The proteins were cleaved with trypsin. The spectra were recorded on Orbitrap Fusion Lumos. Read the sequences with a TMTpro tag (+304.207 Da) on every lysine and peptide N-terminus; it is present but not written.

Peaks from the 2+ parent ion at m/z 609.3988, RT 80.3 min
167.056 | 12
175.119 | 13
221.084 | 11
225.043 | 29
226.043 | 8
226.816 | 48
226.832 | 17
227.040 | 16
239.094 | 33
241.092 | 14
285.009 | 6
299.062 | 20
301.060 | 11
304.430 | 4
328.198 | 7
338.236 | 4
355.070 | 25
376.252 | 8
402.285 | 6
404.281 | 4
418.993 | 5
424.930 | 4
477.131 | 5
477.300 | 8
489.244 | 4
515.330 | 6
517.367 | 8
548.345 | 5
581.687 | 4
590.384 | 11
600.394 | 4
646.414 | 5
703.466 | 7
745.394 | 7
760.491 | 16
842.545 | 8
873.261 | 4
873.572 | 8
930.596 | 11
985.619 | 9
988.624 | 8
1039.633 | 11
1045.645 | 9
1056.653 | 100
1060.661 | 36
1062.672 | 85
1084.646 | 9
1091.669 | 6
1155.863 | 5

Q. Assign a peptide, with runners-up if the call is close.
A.
1. ATLLGLGLR (99%)

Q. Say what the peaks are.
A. 760.49 is b5, 175.12 is y1, 590.38 is b3, 930.60 is b7, 477.30 is b2, 842.55 is y8, 873.57 is b6, 376.25 is b1, 703.47 is b4, 328.20 is y3-NH3, 515.33 is y5, 600.39 is p-H2O 2+

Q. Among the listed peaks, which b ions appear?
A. b1, b2, b3, b4, b5, b6 and b7.

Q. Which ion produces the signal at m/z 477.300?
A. The annotation at m/z 477.300 is b2, which stands for the first 2 residues (AT), charge 1+.